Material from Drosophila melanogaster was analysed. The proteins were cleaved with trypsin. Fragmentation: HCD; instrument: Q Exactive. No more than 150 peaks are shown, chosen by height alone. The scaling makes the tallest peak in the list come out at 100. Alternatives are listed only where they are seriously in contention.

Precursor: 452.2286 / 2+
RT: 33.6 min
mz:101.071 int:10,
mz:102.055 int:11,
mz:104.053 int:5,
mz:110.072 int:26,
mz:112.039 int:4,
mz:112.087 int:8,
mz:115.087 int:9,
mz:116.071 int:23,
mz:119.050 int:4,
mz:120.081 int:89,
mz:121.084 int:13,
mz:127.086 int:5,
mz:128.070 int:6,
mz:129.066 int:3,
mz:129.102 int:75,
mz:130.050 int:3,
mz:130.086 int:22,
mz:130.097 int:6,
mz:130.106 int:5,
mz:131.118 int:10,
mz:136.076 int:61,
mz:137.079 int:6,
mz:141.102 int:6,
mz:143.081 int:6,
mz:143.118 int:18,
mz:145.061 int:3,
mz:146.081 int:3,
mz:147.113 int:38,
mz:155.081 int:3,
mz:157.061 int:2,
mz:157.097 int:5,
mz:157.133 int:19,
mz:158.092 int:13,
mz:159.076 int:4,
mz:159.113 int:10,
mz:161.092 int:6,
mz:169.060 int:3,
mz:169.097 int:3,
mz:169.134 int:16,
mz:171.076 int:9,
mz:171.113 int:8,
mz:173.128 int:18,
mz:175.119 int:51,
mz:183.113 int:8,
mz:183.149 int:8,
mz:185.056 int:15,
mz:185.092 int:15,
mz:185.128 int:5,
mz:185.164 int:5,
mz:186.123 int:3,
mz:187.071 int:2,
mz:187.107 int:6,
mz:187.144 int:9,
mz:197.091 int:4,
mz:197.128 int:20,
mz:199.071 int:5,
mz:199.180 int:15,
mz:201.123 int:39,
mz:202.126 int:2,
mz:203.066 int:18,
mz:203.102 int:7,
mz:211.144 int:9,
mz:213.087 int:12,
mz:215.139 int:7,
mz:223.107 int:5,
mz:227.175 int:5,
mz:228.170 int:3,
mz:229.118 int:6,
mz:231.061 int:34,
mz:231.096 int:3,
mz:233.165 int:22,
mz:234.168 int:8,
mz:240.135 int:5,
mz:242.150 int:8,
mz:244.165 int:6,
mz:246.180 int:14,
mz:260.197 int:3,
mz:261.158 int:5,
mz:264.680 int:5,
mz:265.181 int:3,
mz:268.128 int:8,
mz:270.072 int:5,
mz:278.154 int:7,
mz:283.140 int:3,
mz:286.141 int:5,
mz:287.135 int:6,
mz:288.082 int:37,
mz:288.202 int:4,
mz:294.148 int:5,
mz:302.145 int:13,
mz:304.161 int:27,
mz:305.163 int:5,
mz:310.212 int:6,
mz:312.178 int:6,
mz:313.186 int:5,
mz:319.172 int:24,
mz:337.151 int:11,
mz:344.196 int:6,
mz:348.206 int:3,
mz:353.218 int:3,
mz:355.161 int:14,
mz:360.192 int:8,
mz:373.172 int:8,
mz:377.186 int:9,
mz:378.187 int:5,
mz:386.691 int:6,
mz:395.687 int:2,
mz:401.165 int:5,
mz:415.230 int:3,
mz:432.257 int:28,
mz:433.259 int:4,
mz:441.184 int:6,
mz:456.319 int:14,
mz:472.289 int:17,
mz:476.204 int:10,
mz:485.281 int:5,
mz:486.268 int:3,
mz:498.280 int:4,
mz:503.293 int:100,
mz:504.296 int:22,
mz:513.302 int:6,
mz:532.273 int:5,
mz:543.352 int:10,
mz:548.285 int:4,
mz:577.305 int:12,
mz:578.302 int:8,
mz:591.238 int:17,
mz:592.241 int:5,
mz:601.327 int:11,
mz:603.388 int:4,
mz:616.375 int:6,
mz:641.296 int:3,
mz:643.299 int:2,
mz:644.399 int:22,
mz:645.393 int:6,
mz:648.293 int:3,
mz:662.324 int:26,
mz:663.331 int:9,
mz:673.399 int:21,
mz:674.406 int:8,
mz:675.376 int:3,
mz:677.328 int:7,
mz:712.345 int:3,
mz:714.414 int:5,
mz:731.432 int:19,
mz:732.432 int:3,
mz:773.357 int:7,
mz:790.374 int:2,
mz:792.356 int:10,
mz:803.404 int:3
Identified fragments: {"112.087": "immonium R-NH3", "158.092": "y1-NH3", "175.119": "y1", "203.066": "a2", "231.061": "b2", "242.150": "internal GIA", "270.072": "b3-H2O", "286.141": "internal DGI", "288.082": "b3", "302.145": "y3-NH3", "319.172": "y3", "373.172": "a4", "401.165": "b4", "415.230": "y4-NH3", "432.257": "y4", "433.259": "y4 M+1", "485.281": "y5-H2O", "486.268": "y5-NH3", "503.293": "y5", "504.296": "y5 M+1", "616.375": "y6", "673.399": "y7", "674.406": "y7 M+1"}
Best candidate: DDGIAIGSR 99%
Error: -3.4 ppm
From protein: Dolichyl-phosphate beta-glucosyltransferase (wol, Q9VLQ1)
Residues: 190-198
Taxon: Drosophila melanogaster
Order not fixed by the main ion series: G7-S8